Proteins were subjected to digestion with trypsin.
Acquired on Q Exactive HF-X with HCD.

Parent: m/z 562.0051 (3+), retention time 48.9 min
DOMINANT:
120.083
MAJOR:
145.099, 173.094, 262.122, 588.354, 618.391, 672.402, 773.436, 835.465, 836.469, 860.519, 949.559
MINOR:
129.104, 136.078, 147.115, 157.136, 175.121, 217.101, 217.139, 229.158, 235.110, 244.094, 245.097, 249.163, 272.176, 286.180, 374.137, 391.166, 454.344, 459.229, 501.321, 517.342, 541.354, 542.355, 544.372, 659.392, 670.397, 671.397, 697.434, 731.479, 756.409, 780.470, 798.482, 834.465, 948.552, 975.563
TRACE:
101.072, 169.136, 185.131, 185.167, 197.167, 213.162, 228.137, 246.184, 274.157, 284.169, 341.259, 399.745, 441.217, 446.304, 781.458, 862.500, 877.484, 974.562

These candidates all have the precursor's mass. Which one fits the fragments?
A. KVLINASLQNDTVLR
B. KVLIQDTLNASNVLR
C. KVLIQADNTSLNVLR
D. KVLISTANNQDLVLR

The answer is KVLIQDTLNASNVLR, option B. In terms of matched b and y ions, the counts are 3 for A, 10 for B, 4 for C and 3 for D.

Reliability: very strong
Fragment matches: {"175.121": "y1", "501.321": "y4", "588.354": "y5", "659.392": "y6", "773.436": "y7", "341.259": "b3", "454.344": "b4", "697.434": "b6", "798.482": "b7", "399.745": "b7²⁺", "756.409": "y7-NH3", "780.470": "b7-H2O", "781.458": "b7-NH3", "101.072": "Q immonium"}
Likely co-fragmented peptide: FNEITASLVK/2 at m/z 561.32, with y1 147.115, y2 246.184, b2 262.122, b3 391.166, y4 446.304, y5 517.342, y6 618.391, y7 731.479, y8 860.519, y9 974.562